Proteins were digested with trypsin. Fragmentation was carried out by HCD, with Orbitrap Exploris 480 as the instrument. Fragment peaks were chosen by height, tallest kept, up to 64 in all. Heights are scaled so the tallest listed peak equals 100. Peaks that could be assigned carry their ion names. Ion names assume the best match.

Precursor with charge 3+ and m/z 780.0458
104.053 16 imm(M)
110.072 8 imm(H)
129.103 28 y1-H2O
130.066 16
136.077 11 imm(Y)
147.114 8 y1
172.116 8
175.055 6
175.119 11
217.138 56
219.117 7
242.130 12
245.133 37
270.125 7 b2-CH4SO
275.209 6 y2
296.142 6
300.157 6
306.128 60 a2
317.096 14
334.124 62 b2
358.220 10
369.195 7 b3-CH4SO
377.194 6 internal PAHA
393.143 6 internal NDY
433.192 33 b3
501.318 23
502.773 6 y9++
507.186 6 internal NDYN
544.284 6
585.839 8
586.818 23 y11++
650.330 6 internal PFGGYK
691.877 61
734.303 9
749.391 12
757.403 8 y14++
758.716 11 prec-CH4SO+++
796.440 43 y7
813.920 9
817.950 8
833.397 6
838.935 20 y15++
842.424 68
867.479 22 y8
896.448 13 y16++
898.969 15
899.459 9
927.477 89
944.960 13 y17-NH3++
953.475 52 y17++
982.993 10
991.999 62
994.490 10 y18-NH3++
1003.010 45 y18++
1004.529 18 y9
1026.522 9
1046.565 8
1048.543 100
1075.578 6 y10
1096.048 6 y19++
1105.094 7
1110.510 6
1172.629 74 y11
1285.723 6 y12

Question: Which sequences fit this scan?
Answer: M[Oxidation]WVNDYNNLPAHAPFGGYKK (prob. 99%)

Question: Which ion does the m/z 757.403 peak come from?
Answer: mz=757.403; ion=y14++; description=the last 14 residues (NNLPAHAPFGGYKK), charge 2+

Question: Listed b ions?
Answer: b2 and b3.

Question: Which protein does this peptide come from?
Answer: Aldehyde dehydrogenase B (DEACI_0771, A0A8S0WW96), residues 439 to 458.

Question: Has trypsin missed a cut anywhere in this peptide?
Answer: The missed-cleavage count is 1, with no cut after K19.